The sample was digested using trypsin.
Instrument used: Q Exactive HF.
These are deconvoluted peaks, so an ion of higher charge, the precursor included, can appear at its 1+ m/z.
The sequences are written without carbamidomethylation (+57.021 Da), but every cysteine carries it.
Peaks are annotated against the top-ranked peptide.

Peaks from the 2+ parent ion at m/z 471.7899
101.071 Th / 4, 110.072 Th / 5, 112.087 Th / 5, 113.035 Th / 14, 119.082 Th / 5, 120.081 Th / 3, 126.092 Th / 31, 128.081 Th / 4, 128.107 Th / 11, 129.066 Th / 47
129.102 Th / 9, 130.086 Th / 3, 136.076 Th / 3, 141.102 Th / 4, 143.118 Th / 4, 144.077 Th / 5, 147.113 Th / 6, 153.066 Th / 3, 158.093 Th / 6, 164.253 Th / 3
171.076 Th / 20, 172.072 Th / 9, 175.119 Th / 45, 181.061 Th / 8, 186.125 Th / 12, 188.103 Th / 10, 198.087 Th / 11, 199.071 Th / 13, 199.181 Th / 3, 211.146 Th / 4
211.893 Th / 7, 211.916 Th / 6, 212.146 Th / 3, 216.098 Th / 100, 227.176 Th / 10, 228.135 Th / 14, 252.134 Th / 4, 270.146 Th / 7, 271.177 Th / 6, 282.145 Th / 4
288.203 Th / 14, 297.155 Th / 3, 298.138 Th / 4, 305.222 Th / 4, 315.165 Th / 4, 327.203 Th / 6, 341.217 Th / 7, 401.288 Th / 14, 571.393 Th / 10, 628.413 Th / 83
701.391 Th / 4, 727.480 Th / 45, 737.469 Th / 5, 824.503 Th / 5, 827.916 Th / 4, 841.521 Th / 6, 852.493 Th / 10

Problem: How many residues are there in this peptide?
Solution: 8 residues.

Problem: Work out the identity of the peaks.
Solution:
- b2, 216.098
- y5, 628.413
- y6, 727.480
- y1, 175.119
- K(ac)-NH3 immonium, 126.092
- internal-GK(ac), 228.135
- y3, 401.288
- y2, 288.203
- b2-NH3, 199.071
- b2-H2O, 198.087
- a2, 188.103
- y4, 571.393
- internal-IL, 227.176
- internal-GK(ac)I, 341.217
- y2-NH3, 271.177
- y7, 841.521
- internal-VGK(ac), 327.203
- y1-NH3, 158.093
- y7-NH3, 824.503
- R-NH3 immonium, 112.087
- K(ac) immonium, 143.118
- b3, 315.165
- b3-NH3, 298.138
- internal-IL-CO, 199.181
- b3-H2O, 297.155

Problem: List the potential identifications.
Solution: TNVGK(ac)ILR
Confidence: high

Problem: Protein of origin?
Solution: Long-chain-fatty-acid--CoA ligase (fadD3, Q0K6K9), residues 543 to 550.

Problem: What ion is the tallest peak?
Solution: The ion at m/z 216.098 is b2, corresponding to the first 2 residues (TN), charge 1+.